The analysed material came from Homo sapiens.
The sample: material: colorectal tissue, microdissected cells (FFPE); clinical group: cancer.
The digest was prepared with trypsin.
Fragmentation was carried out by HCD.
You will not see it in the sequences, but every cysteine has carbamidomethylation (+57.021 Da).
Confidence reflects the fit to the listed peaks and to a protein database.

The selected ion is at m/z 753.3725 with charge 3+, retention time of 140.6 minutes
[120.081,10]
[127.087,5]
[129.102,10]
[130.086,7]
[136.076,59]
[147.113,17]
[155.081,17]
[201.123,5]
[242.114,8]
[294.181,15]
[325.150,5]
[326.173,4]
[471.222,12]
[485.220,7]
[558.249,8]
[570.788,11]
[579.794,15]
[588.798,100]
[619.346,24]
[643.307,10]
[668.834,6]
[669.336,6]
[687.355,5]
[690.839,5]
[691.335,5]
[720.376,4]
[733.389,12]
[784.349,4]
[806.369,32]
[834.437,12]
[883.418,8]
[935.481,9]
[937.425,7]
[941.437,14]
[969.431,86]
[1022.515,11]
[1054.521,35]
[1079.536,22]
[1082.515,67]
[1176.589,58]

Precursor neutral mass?
Subtract 1.00728 from the m/z and multiply the result by 3: 2257.096 Da.

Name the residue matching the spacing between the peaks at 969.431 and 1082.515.
The gap amounts to 113.084; the matching residue is leucine or isoleucine (L/I) at residue mass 113.084.

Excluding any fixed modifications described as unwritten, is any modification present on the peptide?
No reportable modification.

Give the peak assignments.
588.798 is y11^2, 969.431 is b7, 1082.515 is b8, 136.076 is imm(Y), 1176.589 is y11, 1054.521 is a8, 806.369 is b6, 619.346 is y5, 1079.536 is y10, 155.081 is int. PG, 147.113 is y1, 579.794 is y11-H2O^2, 294.181 is y2, 941.437 is a7, 733.389 is y6, 834.437 is y7, 1022.515 is y9, 129.102 is y1-H2O, 643.307 is b5, 120.081 is imm(F), 935.481 is y8, 558.249 is int. PGSTTN, 242.114 is int. PGS, 485.220 is b7^2, 130.086 is y1-NH3, 127.087 is int. PG-CO, 326.173 is int. PEV

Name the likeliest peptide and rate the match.
EERVEYYIPGSTTNPEVFK
Assignment confidence: near certain